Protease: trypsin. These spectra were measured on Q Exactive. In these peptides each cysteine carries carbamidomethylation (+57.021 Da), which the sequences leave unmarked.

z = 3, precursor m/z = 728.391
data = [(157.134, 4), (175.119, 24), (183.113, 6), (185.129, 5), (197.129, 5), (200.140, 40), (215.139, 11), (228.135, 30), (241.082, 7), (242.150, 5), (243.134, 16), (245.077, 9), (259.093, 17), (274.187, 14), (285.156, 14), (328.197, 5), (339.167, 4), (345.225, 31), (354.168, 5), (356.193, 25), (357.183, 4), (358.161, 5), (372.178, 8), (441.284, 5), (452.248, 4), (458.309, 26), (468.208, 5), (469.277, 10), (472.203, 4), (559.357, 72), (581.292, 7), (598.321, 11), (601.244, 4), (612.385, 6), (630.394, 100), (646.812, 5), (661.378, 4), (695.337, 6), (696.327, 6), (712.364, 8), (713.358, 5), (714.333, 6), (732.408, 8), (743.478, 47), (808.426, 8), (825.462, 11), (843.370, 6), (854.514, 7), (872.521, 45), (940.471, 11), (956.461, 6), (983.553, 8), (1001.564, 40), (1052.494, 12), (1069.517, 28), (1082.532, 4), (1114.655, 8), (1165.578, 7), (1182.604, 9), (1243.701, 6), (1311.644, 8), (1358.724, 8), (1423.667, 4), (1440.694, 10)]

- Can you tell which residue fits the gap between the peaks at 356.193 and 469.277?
  The gap is 113.084, which matches leucine or isoleucine (L/I), residue mass 113.084.

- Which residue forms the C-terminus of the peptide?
  R, arginine.

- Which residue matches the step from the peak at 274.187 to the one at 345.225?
  The observed gap, 71.038, agrees with the residue mass of alanine (A), 71.037.

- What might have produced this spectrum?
  NLGAIENLDELEELATLAVR, 0.99

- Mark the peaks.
  630.39 is y6, 559.36 is y5, 743.48 is y7, 872.52 is y8, 200.14 is a2, 1001.56 is y9, 345.23 is y3, 228.14 is b2, 1069.52 is b10, 458.31 is y4, 356.19 is b4, 175.12 is y1, 259.09 is int(EE), 243.13 is int(IE), 274.19 is y2, 285.16 is b3, 1052.49 is b10-17, 940.47 is b9, 598.32 is b6, 215.14 is int(TL), 469.28 is b5, 1440.69 is b13, 1182.60 is b11, 245.08 is int(DE), 983.55 is y9-18, 1358.72 is y12, 712.36 is b7, 1114.66 is y10, 1311.64 is b12, 808.43 is b8-17, 372.18 is int(ELE), 241.08 is int(EE-18), 854.51 is y8-18, 581.29 is b6-17, 1165.58 is b11-17, 612.39 is y6-18, 695.34 is b7-17, 1243.70 is y11, 197.13 is int(TL-18), 441.28 is y4-17, 185.13 is int(AI), 242.15 is int(LGA), 358.16 is int(LDE), 713.36 is b7 iso1, 328.20 is y3-17, 354.17 is int(ELE-18), 472.20 is int(ENLD), 339.17 is b4-17, 1423.67 is b13-17, 452.25 is b5-17, 357.18 is int(IEN), 157.13 is int(AI-28)